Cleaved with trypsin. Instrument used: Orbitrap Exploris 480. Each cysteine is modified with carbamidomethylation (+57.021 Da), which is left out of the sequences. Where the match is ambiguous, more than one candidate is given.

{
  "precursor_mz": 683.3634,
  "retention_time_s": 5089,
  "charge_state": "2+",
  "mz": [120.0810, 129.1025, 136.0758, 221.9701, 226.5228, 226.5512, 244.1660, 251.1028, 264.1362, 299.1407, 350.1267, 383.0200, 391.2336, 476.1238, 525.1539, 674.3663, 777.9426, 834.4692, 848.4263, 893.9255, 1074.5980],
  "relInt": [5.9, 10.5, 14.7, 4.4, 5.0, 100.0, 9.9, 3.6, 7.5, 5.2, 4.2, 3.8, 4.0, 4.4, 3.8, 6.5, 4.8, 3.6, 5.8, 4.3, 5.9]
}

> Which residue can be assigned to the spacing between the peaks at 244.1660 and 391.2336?
The observed gap, 147.0676, agrees with the residue mass of phenylalanine (F), 147.0684.

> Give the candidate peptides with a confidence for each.
QYLLSSPWFPK
Reliability: confident
Alternative assignments: -

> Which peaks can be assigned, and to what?
- immonium F, 120.0810
- y1-H2O, 129.1025
- immonium Y, 136.0758
- y2, 244.1660
- a2, 264.1362
- y3, 391.2336
- y5, 674.3663
- y7, 848.4263
- y9, 1074.5980

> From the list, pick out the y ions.
y2, y3, y5, y7 and y9.

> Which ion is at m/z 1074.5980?
The ion y9 gives the peak at m/z 1074.5980; it corresponds to the last 9 residues (LLSSPWFPK), charge 1+.